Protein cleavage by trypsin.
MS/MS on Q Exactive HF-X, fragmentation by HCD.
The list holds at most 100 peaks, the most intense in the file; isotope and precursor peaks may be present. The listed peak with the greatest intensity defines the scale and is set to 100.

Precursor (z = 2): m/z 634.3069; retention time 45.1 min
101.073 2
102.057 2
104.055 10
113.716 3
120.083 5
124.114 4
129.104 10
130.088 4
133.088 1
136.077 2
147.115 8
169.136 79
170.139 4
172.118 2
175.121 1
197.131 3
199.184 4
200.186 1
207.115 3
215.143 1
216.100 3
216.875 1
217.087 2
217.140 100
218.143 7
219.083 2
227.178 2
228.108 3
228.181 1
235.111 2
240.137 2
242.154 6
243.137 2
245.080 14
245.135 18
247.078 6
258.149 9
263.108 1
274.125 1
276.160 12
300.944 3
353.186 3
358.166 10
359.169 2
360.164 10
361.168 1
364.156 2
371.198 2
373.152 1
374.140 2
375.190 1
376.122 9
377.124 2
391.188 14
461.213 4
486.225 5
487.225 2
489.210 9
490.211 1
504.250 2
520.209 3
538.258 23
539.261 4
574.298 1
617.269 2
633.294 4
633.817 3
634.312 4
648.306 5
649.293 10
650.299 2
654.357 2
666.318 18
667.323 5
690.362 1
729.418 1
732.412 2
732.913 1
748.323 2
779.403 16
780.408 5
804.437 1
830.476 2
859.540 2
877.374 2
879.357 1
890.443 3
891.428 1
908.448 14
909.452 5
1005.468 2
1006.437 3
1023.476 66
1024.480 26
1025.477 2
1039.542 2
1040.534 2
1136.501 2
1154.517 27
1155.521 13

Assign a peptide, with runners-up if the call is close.
IMDEIQFDEK
Posterior probability: 99%
Not ruled out: nothing close

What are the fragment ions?
101.073 is immonium Q | 102.057 is immonium E | 104.055 is immonium M | 120.083 is immonium F | 129.104 is y1-18 | 130.088 is y1-17 | 147.115 is y1 | 215.143 is int. EI-28 | 217.087 is int. DE-28 | 217.140 is a2 | 218.143 is a2 iso1 | 219.083 is int. MD-28 | 235.111 is int. FD-28 | 242.154 is int. IQ | 243.137 is int. EI | 245.080 is int. DE | 245.135 is b2 | 247.078 is int. MD | 258.149 is y2-18 | 263.108 is int. FD | 276.160 is y2 | 353.186 is int. EIQ-18 | 358.166 is int. DEI | 359.169 is int. DEI iso1 | 360.164 is b3 | 361.168 is b3 iso1 | 371.198 is int. EIQ | 376.122 is int. MDE | 377.124 is int. MDE iso1 | 391.188 is y3 | 461.213 is a4 | 486.225 is int. DEIQ | 487.225 is int. DEIQ iso1 | 489.210 is b4 | 490.211 is b4 iso1 | 504.250 is int. IQFD | 520.209 is int. QFDE | 538.258 is y4 | 539.261 is y4 iso1 | 648.306 is y5-18 | 649.293 is y5-17 | 650.299 is y5-17 iso1 | 666.318 is y5 | 667.323 is y5 iso1 | 779.403 is y6 | 780.408 is y6 iso1 | 890.443 is y7-18 | 891.428 is y7-17 | 908.448 is y7 | 909.452 is y7 iso1 | 1005.468 is y8-18 | 1023.476 is y8 | 1024.480 is y8 iso1 | 1025.477 is y8 iso2 | 1136.501 is y9-18 | 1154.517 is y9 | 1155.521 is y9 iso1